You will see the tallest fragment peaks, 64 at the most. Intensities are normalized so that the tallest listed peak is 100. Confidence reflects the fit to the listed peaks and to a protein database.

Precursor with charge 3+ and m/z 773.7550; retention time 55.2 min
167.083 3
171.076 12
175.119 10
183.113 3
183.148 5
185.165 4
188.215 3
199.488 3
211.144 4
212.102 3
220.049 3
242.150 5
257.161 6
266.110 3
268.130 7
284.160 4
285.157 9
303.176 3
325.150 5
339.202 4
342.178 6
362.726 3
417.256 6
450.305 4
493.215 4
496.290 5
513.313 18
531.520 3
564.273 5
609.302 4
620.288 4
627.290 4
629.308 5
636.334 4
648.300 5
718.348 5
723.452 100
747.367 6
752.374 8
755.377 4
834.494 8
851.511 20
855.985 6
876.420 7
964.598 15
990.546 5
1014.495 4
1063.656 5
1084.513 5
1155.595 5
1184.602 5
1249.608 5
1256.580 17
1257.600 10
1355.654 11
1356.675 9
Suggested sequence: GVQGPP[Oxidation]GPP[Oxidation]GPPGEVIQPLPIQR
Assignment confidence: 60%
Other contenders: GVQGPP[Oxidation]GPPGPP[Oxidation]GEVIQPLPIQR, probability 5%
The doubt is over which residue is modified.
Labelled peaks for the leading candidate: 171.08: int(P[Oxidation]G), 175.12: y1, 183.15: int(PL-CO), 211.14: int(PL), 242.15: int(IQ), 257.16: y4^2, 268.13: b3-NH3, 285.16: b3, 303.18: y2, 325.15: b4-NH3, 339.20: int(IQP), 342.18: b4, 496.29: y4-NH3, 513.31: y4, 609.30: b7, 723.45: y6, 834.49: y7-NH3, 851.51: y7, 855.99: y16^2, 876.42: b10, 964.60: y8, 1063.66: y9, 1256.58: b14, 1355.65: b15

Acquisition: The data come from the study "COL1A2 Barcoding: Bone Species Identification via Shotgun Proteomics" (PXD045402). Experimental condition: material: bone; organism: Xiphias gladius (swordfish); extract: EDTA-decalcified, heat-gelatinized collagen, trypsin digest. Proteins were cut into peptides with trypsin. Measured on Q Exactive (HCD).